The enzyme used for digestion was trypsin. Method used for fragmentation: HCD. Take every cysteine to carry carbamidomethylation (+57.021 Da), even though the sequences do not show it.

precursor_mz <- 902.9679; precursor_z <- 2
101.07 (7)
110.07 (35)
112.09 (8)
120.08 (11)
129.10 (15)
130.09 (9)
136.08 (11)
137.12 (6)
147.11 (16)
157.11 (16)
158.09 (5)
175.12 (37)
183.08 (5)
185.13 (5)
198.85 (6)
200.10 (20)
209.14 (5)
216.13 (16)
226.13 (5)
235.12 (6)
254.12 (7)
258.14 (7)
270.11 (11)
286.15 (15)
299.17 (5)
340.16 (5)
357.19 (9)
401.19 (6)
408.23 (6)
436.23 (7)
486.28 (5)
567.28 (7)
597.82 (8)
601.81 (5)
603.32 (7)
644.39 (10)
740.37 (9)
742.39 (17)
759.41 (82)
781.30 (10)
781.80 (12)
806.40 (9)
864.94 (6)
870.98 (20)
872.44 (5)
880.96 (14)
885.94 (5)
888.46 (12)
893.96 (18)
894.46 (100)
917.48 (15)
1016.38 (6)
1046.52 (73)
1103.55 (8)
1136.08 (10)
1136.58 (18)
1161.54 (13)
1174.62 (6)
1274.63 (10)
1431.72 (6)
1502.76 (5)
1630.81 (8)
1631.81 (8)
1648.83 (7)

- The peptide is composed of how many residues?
  16 amino acid residues.

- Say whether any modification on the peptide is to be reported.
  Affirmative: deamidation on Q7.

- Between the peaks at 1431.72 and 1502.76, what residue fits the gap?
  A gap of 71.04 fits alanine (A), residue mass 71.04.

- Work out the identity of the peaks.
  imm. Q = 101.07 | imm. R-17 = 112.09 | imm. F = 120.08 | y1-18 = 157.11 | y1-17 = 158.09 | y1 = 175.12 | int(AQ) = 200.10 | b2-17 = 254.12 | int(VSA) = 258.14 | y2-17 = 286.15 | y3-17 = 357.19 | b3-17 = 401.19 | b10^2 = 601.81 | y6 = 603.32 | b5 = 644.39 | b6-17 = 742.39 | b6 = 759.41 | b7 = 888.46 | parent-18^2 = 893.96 | parent-17^2 = 894.46 | y9 = 917.48 | y10 = 1046.52 | b9 = 1103.55 | y11 = 1161.54 | y12 = 1274.63 | b13 = 1431.72 | b14 = 1502.76 | b15 = 1630.81 | y15-17 = 1631.81 | y15 = 1648.83

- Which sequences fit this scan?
  RNFILDQ(deam)TNVSAAAQR
Confidence: 99%

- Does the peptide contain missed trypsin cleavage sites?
  1; cleavage was missed after R1.

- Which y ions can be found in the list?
  y1, y6, y9, y10, y11, y12 and y15.

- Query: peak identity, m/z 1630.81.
  The peak at m/z 1630.81 is the ion b15, which here means the first 15 residues (RNFILDQTNVSAAAQ), charge 1+.